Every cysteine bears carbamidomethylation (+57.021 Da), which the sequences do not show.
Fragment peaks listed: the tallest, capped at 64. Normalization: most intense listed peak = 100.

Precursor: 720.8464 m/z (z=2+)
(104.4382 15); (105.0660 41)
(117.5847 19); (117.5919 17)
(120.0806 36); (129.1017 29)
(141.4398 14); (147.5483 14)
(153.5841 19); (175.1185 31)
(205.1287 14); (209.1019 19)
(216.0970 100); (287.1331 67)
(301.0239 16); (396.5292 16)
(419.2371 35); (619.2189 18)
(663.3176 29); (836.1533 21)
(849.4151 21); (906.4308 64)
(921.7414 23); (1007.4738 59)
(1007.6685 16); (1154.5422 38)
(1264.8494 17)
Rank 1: SQAFTGSVAQAMSR
Posterior probability: 99%
Modified residues: none; Theoretical neutral mass: 1439.6827 Da; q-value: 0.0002; From protein: Peptidase, M28 family (NITMOv2_0217, A0A0K2G6Q6); Protein positions: 189-202; Protein's organism: Nitrospira moscoviensis; Precursor neutral mass: 1439.678 Da; Residues the ladder does not order: S1-Q2, G6-V8, Q10-S13
Fragment ions: 216.10: b2 | 287.13: b3 | 906.43: y9 | 1007.47: y10 | 1154.54: y11 | 120.08: F immonium | 175.12: y1 | 663.32: y6 | 849.42: b9

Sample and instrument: This one is from Nitrospira moscoviensis. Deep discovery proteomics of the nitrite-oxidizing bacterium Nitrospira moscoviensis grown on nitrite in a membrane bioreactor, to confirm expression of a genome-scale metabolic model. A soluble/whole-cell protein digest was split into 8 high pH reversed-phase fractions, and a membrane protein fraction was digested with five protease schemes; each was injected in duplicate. Recorded for this sample: run type: fraction series; strain: M-1; genome: NZ_CP011801.1; material: cells; medium: NOB mineral salts medium with nitrite; setting: membrane bioreactor, steady state; extract: soluble protein fraction, high pH reversed-phase fractionated; fraction: high pH fraction 5. The proteins were cleaved with trypsin. Tandem mass spectra were obtained on Q Exactive.